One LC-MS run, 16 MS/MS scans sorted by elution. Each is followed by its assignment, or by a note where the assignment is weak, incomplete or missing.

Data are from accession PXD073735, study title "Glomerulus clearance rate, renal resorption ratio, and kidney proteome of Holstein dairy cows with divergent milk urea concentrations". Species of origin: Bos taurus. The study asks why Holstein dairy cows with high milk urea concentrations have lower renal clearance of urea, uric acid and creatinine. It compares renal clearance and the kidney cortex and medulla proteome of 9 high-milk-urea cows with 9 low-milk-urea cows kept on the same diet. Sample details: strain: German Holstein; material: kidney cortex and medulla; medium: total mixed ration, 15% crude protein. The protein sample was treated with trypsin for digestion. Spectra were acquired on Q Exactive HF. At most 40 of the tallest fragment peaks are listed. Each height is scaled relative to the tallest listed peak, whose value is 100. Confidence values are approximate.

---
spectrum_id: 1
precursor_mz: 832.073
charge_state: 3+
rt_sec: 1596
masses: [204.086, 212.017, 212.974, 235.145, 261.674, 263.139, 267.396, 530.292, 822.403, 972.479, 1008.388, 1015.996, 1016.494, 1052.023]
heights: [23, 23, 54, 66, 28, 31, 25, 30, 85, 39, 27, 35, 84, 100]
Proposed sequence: VYQASATQPQGLKEESC(+71.04)APASQK via the M+2 peak
Probability: 0.55
Alternative assignments: something else [0.45]
Assignments: a_2 (235.145); b_2 (263.139); y_5 (530.292); y_15++ (822.403); y_18++ (972.479); y_19++ (1015.996); y_19++ 13C (1016.494)

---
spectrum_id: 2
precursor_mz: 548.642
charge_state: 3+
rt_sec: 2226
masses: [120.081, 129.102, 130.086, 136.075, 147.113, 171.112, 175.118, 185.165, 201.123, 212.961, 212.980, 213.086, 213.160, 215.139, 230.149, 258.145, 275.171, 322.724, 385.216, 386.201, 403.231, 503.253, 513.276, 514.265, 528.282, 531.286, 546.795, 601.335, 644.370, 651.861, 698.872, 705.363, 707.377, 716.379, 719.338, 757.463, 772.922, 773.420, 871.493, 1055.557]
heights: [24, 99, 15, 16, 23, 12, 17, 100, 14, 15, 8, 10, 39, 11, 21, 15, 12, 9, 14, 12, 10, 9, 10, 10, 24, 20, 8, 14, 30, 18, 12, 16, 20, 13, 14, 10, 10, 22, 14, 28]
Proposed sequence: VLETKW(+15.99)NLLQQQK
Probability: 0.75
Alternative assignments: something else [0.25]
Assignments: y_1-H2O (129.102); y_1-NH3 (130.086); y_1 (147.113); a_2 (185.165); b_2 (213.160); internal-TK (230.149); y_2-NH3 (258.145); y_2 (275.171); y_3-H2O (385.216); y_3-NH3 (386.201); y_3 (403.231); y_4-H2O (513.276); y_4-NH3 (514.265); y_4 (531.286); y_9++ (601.335); y_5 (644.370); y_10++ (651.861); y_11-H2O++ (707.377); y_11++ (716.379); y_6 (757.463); y_12++ (772.922); b_6 (773.420); y_7 (871.493)

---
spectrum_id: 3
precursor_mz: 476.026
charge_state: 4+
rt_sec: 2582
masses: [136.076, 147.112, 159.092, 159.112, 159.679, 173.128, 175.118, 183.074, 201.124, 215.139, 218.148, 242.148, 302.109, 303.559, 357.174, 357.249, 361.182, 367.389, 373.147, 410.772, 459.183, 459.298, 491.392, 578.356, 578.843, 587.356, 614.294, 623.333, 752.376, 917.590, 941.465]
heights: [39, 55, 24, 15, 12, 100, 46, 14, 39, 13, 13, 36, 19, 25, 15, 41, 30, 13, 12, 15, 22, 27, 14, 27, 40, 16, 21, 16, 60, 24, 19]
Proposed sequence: LQDWALQQPHKVVPLK via the M+1 peak
Probability: 0.99
Assignments: y_1 (147.112); immonium W (159.092); b_2 (242.148); b_3 (357.174); y_3 (357.249); internal-DWA (373.147); y_7++ (410.772); y_8++ (459.298); y_10-NH3++ (578.843); y_10++ (587.356); b_5 (614.294); y_8 (917.590)

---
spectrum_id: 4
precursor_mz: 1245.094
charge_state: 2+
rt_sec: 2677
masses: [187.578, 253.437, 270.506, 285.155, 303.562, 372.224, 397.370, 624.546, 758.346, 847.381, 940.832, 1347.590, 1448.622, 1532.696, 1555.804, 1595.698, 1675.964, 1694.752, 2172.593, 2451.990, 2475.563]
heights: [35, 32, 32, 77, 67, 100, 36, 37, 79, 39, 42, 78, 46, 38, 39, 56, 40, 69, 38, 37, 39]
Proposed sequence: VNAVNPTVVM(+15.99)TPMGQAAW(+31.99)SDPQK
Probability: 0.25
Alternative assignments: VNAVNPTVVM(+15.99)TPM(+31.99)GQAAWSDPQK [0.15]; something else [0.60]
These differ only in where the modification sits.
Assignments (first sequence): b_3 (285.155); y_3 (372.224); y_12 (1347.590); y_13 (1448.622); y_14 (1595.698); y_15 (1694.752)

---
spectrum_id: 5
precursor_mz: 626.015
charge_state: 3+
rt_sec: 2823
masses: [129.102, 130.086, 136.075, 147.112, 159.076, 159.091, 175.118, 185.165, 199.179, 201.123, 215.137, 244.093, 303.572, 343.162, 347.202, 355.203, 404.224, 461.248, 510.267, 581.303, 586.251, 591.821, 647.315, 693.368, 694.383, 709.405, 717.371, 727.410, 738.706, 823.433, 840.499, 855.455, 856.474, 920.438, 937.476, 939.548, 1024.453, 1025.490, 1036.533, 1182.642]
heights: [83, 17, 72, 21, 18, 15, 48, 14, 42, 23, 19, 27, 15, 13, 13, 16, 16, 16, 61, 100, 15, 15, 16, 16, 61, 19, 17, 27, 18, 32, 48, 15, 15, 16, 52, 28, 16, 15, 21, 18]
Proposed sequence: KVIGNQSLVNELAYTAR
Probability: 0.99
Assignments: immonium Y (136.075); y_1 (175.118); internal-SL (201.123); internal-NE (244.093); internal-VNE (343.162); y_3 (347.202); b_7-H2O++ (355.203); y_4 (510.267); y_5 (581.303); b_11++ (591.821); y_6 (694.383); b_7-H2O (709.405); b_7 (727.410); y_7 (823.433); b_8 (840.499); y_8-NH3 (920.438); y_8 (937.476); b_9 (939.548); y_9 (1036.533); b_11 (1182.642)

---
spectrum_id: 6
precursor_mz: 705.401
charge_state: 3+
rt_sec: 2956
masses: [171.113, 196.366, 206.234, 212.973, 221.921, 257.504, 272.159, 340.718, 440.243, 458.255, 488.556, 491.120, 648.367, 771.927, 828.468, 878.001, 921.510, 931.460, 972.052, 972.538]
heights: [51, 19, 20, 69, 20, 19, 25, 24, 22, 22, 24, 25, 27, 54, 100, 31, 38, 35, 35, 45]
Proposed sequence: GLTSVINQKLKDEEVAQLK via the M+1 peak
Probability: 0.90
Assignments: b_2 (171.113); b_3 (272.159); b_5-H2O (440.243); b_5 (458.255); y_17+++ (648.367); y_13++ (771.927); y_14++ (828.468); y_15++ (878.001); y_16++ (921.510); y_8 (931.460); y_17++ (972.052)

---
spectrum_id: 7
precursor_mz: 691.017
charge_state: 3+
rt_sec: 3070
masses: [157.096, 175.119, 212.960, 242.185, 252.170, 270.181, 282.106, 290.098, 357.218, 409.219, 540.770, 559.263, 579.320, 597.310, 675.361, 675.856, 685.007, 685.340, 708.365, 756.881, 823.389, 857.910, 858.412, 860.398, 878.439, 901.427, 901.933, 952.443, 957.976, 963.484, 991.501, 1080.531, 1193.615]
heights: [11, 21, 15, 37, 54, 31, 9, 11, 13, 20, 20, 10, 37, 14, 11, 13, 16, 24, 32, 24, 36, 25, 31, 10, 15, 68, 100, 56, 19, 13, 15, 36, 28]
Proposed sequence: (+27.99)-KLSSDYGVLKEDEGIAYR
Probability: 0.90
Assignments: b_1 (157.096); y_1 (175.119); a_2 (242.185); b_2-H2O (252.170); b_2 (270.181); internal-SSD (290.098); b_3 (357.218); y_3 (409.219); y_9++ (540.770); b_5 (559.263); y_5 (579.320); y_10++ (597.310); y_12++ (675.361); precursor-H2O+++ (685.007); precursor-NH3+++ (685.340); y_6 (708.365); y_13++ (756.881); y_7 (823.389); y_15++ (857.910); b_16-H2O++ (858.412); b_8-H2O (860.398); b_8 (878.439); y_16++ (901.427); y_16++ 13C (901.933); y_8 (952.443); y_17++ (957.976); b_9 (991.501); y_9 (1080.531); y_10 (1193.615)

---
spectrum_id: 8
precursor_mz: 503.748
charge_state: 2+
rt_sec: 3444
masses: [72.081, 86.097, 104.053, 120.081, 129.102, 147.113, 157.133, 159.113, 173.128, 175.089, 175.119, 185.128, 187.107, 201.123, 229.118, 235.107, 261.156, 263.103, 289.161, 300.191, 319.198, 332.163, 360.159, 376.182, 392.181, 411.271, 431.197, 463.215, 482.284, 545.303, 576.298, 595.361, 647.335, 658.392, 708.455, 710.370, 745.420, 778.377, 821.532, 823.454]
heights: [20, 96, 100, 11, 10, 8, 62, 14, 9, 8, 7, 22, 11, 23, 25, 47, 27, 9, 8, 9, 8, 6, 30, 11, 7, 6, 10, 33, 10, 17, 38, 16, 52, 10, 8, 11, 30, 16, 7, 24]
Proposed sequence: (+27.99)-SIMALSDGGK
Probability: 0.85
Alternative assignments: something else [0.15]
Assignments: immonium L/I (86.097); immonium M (104.053); y_1-H2O (129.102); y_1 (147.113); internal-AL-CO (157.133); internal-AL (185.128); y_2-NH3 (187.107); a_2 (201.123); b_2 (229.118); y_3 (261.156); a_3 (332.163); b_3 (360.159); y_4 (376.182); b_4 (431.197); y_5 (463.215); y_6 (576.298); y_7 (647.335); y_8 (778.377)

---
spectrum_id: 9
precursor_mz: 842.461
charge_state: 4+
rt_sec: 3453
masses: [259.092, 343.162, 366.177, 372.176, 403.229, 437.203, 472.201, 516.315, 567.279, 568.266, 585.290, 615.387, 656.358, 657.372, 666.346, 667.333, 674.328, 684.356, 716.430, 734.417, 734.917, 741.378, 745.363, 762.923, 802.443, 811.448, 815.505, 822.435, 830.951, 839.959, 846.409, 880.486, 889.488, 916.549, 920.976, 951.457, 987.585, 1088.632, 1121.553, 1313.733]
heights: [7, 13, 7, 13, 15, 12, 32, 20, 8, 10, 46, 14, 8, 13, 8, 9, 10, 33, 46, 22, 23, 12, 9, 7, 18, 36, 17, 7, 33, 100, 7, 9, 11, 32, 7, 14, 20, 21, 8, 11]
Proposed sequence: NVEELVGPGPGPGATATVTVLVERVVPPPQLDR via the M+3 peak
Probability: 0.55
Alternative assignments: something else [0.45]
Assignments: b_3 (343.162); internal-EEL (372.176); y_3 (403.229); b_4 (472.201); b_5-H2O (567.279); b_5-NH3 (568.266); b_5 (585.290); a_6 (656.358); b_6-H2O (666.346); b_6-NH3 (667.333); b_6 (684.356); b_7 (741.378); y_7 (822.435)

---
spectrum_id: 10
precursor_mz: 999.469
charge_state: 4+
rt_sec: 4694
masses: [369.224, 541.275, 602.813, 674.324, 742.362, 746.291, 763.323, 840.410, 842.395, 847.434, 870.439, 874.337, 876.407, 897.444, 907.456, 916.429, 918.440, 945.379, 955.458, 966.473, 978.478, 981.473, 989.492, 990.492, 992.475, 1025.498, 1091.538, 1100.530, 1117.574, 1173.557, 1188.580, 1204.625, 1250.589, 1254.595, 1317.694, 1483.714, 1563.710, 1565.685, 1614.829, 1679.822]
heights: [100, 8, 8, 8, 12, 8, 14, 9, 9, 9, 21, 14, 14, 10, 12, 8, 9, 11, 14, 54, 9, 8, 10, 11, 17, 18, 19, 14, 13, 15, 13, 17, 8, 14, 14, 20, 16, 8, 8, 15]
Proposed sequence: QGDYVEALLQAPDSSTEEQPPGPESLTQGAQDLGDPPR via the M+2 peak
Probability: 0.65
Alternative assignments: QGDYVEALLQAPDSSTEEQ(+0.98)PPGPESLTQGAQDLGDPPR via the M+1 peak [0.20]; something else [0.15]
Either deamidation, or the instrument picked a heavier isotope.
Assignments (first sequence): y_3 (369.224); y_5 (541.275); b_7-NH3 (746.291); b_7 (763.323); b_8 (876.407); y_8 (897.444); y_19++ (966.473); b_9 (989.492); b_9 13C (990.492); y_10 (1025.498); b_10-NH3 (1100.530); b_11 (1188.580); y_12 (1254.595)

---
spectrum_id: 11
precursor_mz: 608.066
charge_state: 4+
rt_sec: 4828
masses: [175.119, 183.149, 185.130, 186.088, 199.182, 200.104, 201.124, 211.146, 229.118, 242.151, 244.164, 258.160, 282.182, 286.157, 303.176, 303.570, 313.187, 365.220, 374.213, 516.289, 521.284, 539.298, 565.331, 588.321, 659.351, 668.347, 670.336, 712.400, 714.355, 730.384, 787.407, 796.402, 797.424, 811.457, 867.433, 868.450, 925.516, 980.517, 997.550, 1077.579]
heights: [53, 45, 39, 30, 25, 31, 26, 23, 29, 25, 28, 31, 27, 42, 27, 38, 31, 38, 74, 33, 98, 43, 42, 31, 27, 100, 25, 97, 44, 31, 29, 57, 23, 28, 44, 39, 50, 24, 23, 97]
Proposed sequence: AIQAFGAAGLSSNYPLAQFFAGAR via the M+1 peak
Probability: 0.98
Assignments: y_1 (175.119); b_2 (185.130); internal-QA (200.104); internal-LS (201.124); internal-IQ (242.151); internal-PLA (282.182); y_3 (303.176); b_3 (313.187); y_4 (374.213); y_5 (521.284); y_10++ (539.298); b_6 (588.321); b_7 (659.351); y_6 (668.347); b_8 (730.384); b_9 (787.407); y_7 (796.402); y_8 (867.433); y_9 (980.517); y_10 (1077.579)

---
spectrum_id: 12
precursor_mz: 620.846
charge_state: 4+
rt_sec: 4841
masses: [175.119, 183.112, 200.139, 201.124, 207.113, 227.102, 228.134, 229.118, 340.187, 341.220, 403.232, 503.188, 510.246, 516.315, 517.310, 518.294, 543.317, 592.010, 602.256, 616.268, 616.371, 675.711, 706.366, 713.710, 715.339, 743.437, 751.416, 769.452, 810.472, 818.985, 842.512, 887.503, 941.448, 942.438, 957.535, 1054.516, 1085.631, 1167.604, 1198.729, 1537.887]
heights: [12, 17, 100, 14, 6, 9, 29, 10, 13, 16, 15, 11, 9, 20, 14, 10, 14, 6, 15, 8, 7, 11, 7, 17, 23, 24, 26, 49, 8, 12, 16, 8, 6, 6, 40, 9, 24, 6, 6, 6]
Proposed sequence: NLLDSYHVPELIKDVNILVER via the M+1 peak
Probability: 0.99
Assignments: y_1 (175.119); a_2 (200.139); internal-LD-CO (201.124); internal-PE (227.102); b_2 (228.134); internal-LD (229.118); internal-PEL (340.187); b_3 (341.220); y_3 (403.232); internal-DSYH (503.188); y_4 (516.315); y_9++ (543.317); y_15+++ (592.010); y_18+++ (713.710); y_6 (743.437); y_19+++ (751.416); y_13++ (769.452); y_14-NH3++ (810.472); y_14++ (818.985); y_7 (842.512); y_15++ (887.503); y_8 (957.535); y_9 (1085.631); y_10 (1198.729); y_13 (1537.887)

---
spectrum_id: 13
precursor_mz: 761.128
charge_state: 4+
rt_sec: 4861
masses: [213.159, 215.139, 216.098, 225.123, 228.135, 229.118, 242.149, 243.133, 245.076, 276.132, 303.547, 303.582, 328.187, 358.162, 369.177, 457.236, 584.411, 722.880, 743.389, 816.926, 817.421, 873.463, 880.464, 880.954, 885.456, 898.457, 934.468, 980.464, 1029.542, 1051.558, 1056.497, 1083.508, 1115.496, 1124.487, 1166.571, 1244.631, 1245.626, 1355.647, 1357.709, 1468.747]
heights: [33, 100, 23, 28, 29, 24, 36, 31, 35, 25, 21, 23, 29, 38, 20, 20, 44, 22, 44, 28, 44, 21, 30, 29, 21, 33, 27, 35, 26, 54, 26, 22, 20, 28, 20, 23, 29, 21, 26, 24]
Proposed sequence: VAANTPSM(+15.99)YSQELFQLSQYLQEALHR via the M+1 peak
Probability: 0.90
Assignments: b_3 (242.149); b_5 (457.236); y_12++ (743.389); y_13++ (816.926); y_13++ 13C (817.421); y_14++ (873.463); y_8 (1029.542); y_10 (1244.631); y_10 13C (1245.626); y_11 (1357.709); y_12-NH3 (1468.747)

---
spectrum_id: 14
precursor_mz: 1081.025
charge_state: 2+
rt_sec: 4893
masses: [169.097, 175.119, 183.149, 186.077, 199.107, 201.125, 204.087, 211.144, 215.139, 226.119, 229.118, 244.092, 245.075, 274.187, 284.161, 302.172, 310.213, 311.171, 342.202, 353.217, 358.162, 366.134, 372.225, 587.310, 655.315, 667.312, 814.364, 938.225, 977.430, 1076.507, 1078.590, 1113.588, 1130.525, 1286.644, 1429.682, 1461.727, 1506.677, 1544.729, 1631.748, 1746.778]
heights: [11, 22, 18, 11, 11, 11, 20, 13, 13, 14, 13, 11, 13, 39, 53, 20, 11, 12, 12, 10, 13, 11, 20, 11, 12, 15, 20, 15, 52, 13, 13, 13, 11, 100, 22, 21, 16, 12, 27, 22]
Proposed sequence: STLLDSDE(+14.02)PLVYFYDDVR
Probability: 0.90
Assignments: y_1 (175.119); internal-PL-CO (183.149); internal-LD-CO (201.125); internal-PL (211.144); internal-TL (215.139); internal-LD (229.118); y_2 (274.187); b_3-H2O (284.161); b_3 (302.172); internal-PLV (310.213); internal-LLD (342.202); y_5 (667.312); y_6 (814.364); y_7 (977.430); y_8 (1076.507); y_10 (1286.644); y_11 (1429.682); y_12 (1544.729); y_13 (1631.748); y_14 (1746.778)

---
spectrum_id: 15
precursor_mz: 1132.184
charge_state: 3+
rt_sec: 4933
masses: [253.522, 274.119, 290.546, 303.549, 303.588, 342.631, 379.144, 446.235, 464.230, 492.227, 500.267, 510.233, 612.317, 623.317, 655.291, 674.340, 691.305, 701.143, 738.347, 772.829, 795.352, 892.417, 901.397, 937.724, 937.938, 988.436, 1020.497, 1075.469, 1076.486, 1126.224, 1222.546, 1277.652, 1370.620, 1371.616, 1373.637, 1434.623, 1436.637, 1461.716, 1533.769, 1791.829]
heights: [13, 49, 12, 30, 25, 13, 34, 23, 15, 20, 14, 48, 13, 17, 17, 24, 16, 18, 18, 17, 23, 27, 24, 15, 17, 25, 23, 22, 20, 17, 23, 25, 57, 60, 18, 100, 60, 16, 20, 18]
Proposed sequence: GC(+71.04)FLYGTPTMFVDVLNQPDFSSYDISTM(+15.99)R via the M+3 peak
Probability: 0.85
Alternative assignments: GC(+71.04)FLYGTPTMFVDVLN(+0.98)QPDFSSYDISTM(+15.99)R via the M+2 peak [0.05]
Either deamidation, or the instrument picked a heavier isotope.
Assignments (first sequence): b_3 (379.144); y_4-CH4SO (446.235); a_4 (464.230); b_4 (492.227); y_4 (510.233); y_5 (623.317); b_5 (655.291); y_6 (738.347); y_13-H2O++ (772.829); b_7-H2O (795.352); y_7 (901.397); y_8 (988.436); y_9 (1075.469); y_10 (1222.546); b_12-H2O (1370.620); b_12-H2O 13C (1371.616); y_12 (1434.623)

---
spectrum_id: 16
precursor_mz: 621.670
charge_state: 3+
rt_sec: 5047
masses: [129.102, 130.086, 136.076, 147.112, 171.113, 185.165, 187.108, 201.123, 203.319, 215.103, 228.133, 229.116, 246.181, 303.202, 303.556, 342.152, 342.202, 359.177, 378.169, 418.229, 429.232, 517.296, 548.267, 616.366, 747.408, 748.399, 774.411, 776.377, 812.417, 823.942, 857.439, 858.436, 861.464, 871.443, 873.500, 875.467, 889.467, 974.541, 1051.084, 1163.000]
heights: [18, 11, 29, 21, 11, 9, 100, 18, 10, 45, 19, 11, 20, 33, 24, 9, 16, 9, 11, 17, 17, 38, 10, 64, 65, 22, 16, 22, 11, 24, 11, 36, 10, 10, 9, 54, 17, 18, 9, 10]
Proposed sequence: LGFSE(+14.02)VELVQMVVDGVK
Probability: 0.70
Alternative assignments: LGFSEVE(+14.02)LVQMVVDGVK [0.15]; something else [0.15]
These differ only in where the modification sits.
Assignments (first sequence): y_1-H2O (129.102); y_1-NH3 (130.086); y_1 (147.112); b_2 (171.113); internal-VD-CO (187.108); internal-VE-CO (201.123); internal-VD (215.103); internal-VQ (228.133); internal-VE (229.116); y_2 (246.181); y_3 (303.202); internal-VEL (342.202); internal-VQM (359.177); y_4 (418.229); y_8-H2O++ (429.232); y_5 (517.296); b_5 (548.267); y_6 (616.366); y_7 (747.408); b_7 (776.377); y_8-NH3 (858.436); y_8 (875.467); b_8 (889.467); y_9 (974.541)